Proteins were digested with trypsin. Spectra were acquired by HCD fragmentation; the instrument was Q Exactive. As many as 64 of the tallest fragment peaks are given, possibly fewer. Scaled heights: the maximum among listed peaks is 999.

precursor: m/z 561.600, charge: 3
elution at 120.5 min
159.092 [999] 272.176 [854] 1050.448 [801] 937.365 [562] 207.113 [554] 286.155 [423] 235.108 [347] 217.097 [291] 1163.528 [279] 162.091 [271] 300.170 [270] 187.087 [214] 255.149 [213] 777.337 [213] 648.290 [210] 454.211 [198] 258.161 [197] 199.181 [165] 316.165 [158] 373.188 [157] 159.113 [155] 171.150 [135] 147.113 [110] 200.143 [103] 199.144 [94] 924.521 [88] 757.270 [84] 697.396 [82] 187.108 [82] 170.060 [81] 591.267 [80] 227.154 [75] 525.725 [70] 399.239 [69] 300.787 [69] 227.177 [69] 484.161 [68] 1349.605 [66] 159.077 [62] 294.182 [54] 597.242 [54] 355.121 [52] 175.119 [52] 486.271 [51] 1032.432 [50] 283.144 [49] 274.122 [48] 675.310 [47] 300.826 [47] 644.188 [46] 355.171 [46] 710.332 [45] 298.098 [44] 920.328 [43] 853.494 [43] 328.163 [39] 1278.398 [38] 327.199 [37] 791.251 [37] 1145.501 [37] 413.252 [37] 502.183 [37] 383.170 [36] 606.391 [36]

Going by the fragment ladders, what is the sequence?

The precursor's neutral mass is 1681.778 Da, given m/z 561.600 and charge 3+.

Reading from the C-terminal end, the y series starts at water plus a proton (19.018):
y1 147.113: +128.095 = K
y2 294.182: +147.069 = F
y3 454.211: +160.029 = C(+57.02)
y4 591.267: +137.056 = H
y5 648.290: +57.023 = G
y6 777.337: +129.047 = E
y7 937.365: +160.028 = C(+57.02)
y8 1050.448: +113.083 = L/I
y9 1163.528: +113.080 = L/I
y10 1349.605: +186.077 = W
From: last y ion; to: whole peptide (MH+); difference: 333.18 = a gap (residues unknown)

So far the sequence reads <gap 333.18>WLLC[Carbamidomethyl]EGHC[Carbamidomethyl]FK, with masses in place of the unread parts. L is written for L/I.

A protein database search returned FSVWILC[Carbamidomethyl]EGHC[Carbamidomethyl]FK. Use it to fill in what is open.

FSV accounts for the 333.18 gap (calc. 333.169).
The peptide's calculated mass is 1681.775 Da.

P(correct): 0.99
Fragment annotation: 159.092 (W immonium) | 272.176 (WI-CO internal) | 1050.448 (y8) | 937.365 (y7) | 207.113 (a2) | 286.155 (VW internal) | 235.108 (b2) | 217.097 (b2-H2O) | 1163.528 (y9) | 300.170 (WI internal) | 777.337 (y6) | 648.290 (y5) | 454.211 (y3) | 258.161 (VW-CO internal) | 199.181 (IL-CO internal) | 316.165 (b3-H2O) | 373.188 (SVW internal) | 159.113 (SV-CO internal) | 147.113 (y1) | 187.108 (SV internal) | 591.267 (y4) | 525.725 (y8^2+) | 399.239 (VWI internal) | 227.177 (IL internal) | 484.161 (C[Carbamidomethyl]EGH internal) | 1349.605 (y10) | 294.182 (y2) | 486.271 (SVWI internal) | 1032.432 (y8-H2O) | 274.122 (LC[Carbamidomethyl] internal) | 675.310 (y10^2+) | 298.098 (HC[Carbamidomethyl] internal) | 920.328 (y7-NH3) | 1145.501 (y9-H2O) | 413.252 (WIL internal) | 502.183 (GHC[Carbamidomethyl]F internal)